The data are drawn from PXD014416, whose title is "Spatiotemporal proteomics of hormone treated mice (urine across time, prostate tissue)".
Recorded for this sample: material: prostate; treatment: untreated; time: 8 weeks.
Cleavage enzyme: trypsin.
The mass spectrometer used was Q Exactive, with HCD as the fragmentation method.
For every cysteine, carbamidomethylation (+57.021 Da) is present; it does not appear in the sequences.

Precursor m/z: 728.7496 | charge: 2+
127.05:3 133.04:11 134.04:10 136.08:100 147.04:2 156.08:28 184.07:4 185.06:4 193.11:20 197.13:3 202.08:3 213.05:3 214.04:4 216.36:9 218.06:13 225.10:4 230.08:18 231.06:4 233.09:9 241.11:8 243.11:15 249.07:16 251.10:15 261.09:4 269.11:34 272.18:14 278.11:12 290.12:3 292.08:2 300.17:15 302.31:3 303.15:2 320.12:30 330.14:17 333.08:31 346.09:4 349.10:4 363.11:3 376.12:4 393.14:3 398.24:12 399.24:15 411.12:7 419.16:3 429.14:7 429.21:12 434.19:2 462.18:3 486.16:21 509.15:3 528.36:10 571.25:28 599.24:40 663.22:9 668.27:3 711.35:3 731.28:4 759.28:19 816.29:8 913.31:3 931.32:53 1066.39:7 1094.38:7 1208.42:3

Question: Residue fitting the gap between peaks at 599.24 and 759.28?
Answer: The residue matching the gap of 160.04 is cysteine (C) with carbamidomethylation, residue mass 160.03.

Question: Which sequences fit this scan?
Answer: HMCGLCGDYNDD
Match probability: 99%

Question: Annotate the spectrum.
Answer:
133.04 → imm(C(cam))
134.04 → y1
136.08 → imm(Y)
202.08 → int(ND-CO)
218.06 → int(CG)
230.08 → int(ND)
231.06 → y2-H2O
241.11 → a2
249.07 → y2
269.11 → b2
278.11 → int(YN)
292.08 → int(MC)
333.08 → int(CGD)
346.09 → y3-NH3
349.10 → int(MCG)
363.11 → y3
393.14 → int(DYN)
411.12 → b3-H2O
429.14 → b3
486.16 → b4
509.15 → y4-NH3
571.25 → a5
599.24 → b5
731.28 → a6
759.28 → b6
816.29 → b7
913.31 → b8-H2O
931.32 → b8
1066.39 → a9
1094.38 → b9
1208.42 → b10